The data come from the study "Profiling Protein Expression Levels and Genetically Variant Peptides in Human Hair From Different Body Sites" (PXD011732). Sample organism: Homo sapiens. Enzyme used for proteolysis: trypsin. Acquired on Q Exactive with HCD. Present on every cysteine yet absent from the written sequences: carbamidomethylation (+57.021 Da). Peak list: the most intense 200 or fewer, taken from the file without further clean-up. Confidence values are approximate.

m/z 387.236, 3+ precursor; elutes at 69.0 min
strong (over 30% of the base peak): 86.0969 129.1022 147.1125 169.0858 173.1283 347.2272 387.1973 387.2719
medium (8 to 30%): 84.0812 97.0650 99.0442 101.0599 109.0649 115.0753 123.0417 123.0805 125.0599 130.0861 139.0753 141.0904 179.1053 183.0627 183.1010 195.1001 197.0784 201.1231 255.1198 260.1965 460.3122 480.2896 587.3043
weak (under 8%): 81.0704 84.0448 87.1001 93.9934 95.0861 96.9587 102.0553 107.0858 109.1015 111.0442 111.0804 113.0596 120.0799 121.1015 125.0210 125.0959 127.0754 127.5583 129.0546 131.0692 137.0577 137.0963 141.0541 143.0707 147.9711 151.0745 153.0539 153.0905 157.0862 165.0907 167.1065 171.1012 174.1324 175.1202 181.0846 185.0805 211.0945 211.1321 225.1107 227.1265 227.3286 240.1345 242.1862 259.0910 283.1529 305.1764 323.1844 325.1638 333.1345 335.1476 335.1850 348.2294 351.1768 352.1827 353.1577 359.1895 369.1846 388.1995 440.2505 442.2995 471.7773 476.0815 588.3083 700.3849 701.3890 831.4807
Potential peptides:
* SLKEELLSLK: 99%
Matched intensity: 42%
Organism: Homo sapiens
Observed mass: 1158.686 Da
Peptide ends: one end was not made by the enzyme
Residues whose order the peaks leave open: S1-L2
Ion assignments: 84.0448 immonium E-18, 84.0812 immonium K-17, 86.0969 immonium L/I, 87.1001 immonium L/I iso1, 102.0553 immonium E, 129.1022 y1-18, 130.0861 y1-17, 147.1125 y1, 173.1283 a2, 174.1324 a2 iso1, 201.1231 b2, 242.1862 y2-18, 260.1965 y2, 347.2272 y3, 348.2294 y3 iso1, 440.2505 b4-18, 442.2995 y4-18, 460.3122 y4, 471.7773 y8-17(2+), 480.2896 y8(2+), 587.3043 b5, 588.3083 b5 iso1, 700.3849 b6, 701.3890 b6 iso1, 831.4807 y7